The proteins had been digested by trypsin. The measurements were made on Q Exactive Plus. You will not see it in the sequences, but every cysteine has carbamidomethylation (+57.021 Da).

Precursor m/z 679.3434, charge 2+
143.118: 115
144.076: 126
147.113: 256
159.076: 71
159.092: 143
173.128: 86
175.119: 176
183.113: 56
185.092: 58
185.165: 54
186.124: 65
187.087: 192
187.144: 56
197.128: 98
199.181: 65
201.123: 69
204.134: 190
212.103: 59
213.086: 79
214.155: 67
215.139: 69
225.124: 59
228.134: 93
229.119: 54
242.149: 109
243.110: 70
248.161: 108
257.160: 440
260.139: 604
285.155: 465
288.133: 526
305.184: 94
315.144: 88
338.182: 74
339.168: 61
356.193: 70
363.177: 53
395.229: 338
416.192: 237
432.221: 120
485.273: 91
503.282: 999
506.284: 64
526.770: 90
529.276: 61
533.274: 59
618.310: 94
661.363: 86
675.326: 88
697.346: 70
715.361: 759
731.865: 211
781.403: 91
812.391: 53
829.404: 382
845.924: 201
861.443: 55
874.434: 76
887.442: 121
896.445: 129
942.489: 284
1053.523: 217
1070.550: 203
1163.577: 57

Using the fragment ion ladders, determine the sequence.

With m/z 679.3434 and charge 2+, the precursor has a neutral mass of 1356.672 Da.

Series: y; read from: C-terminus; start: water plus a proton (19.018):
y1 147.113: +128.095 = K
y2 204.134: +57.021 = G
y3 305.184: +101.050 = T
y5 503.282: +198.098 = a mass that would fit P + T
y6 618.310: +115.028 = D
y7 715.361: +97.051 = P
y8 829.404: +114.043 = N
y9 942.489: +113.085 = L/I
y10 1070.550: +128.061 = Q
Step from the last y ion to MH+: 287.13 = a mass that would fit M + R, or T + W

b series, N-terminal residue first, counted from a proton (1.007):
b2 288.133: +287.126 = a mass that would fit M + R, or T + W
b3 416.192: +128.059 = Q
b4 529.276: +113.084 = L/I

That gives <gap 287.126>QLNPD<gap 198.098>TGK; these steps do not settle the rest. L = Leu or Ile.

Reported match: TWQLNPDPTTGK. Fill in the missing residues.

- TW: calculated 287.127, observed 287.126
- PT: calculated 198.100, observed 198.098
The whole peptide comes to 1356.667 Da, against 1356.672 measured.

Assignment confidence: very high
Peak annotations: 147.11 y1, 204.13 y2, 305.18 y3, 503.28 y5, 618.31 y6, 715.36 y7, 829.40 y8, 942.49 y9, 1070.55 y10, 288.13 b2, 416.19 b3, 529.28 b4, 186.12 y2-H2O, 485.27 y5-H2O, 697.35 y7-H2O, 1053.52 y10-NH3, 526.77 y10-H2O^2+, 260.14 a2, 159.08 int TG, 185.09 int PD-CO, 212.10 int NP, 213.09 int PD, 214.16 int QL-CO, 228.13 int LN, 242.15 int QL, 315.14 int WQ, 356.19 int QLN, 159.09 Imm-W